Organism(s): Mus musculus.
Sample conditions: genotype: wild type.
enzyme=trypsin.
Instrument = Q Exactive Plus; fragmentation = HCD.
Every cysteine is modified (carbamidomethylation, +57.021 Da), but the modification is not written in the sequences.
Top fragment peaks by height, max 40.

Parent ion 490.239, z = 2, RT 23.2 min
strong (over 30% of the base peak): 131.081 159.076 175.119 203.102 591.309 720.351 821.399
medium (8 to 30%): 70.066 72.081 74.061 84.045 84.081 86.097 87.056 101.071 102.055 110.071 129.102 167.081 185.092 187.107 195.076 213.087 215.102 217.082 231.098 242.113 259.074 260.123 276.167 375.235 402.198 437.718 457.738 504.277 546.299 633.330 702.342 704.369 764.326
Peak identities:
y1 175.119
y2 276.167
y3 375.235
y4 504.277
y5 591.309
y6 720.351
y7 821.399
b2 159.076
b3 260.123
y6-H2O 702.342
y7-H2O++ 402.198
y8-H2O++ 437.718
b3-H2O 242.113
a2 131.081
internal TE-CO 203.102
internal TE-H2O 213.087
internal ES 217.082
internal TE 231.098
Imm-V 72.081
Imm-T 74.061
Imm-E-H2O 84.045
Imm-E 102.055
Proposed peptide: SATESEVTR (prob. 99%)
PTMs: none | Theoretical neutral mass: 978.4618 Da | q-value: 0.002 | Protein: Cytochrome b-c1 complex subunit 1, mitochondrial (Uqcrc1, Q9CZ13) | Position in protein: 382-390 | Organism: Mus musculus | Precursor neutral mass: 978.463 Da | Specificity: one end was not made by the enzyme | Order not shown by the fragments: S1-A2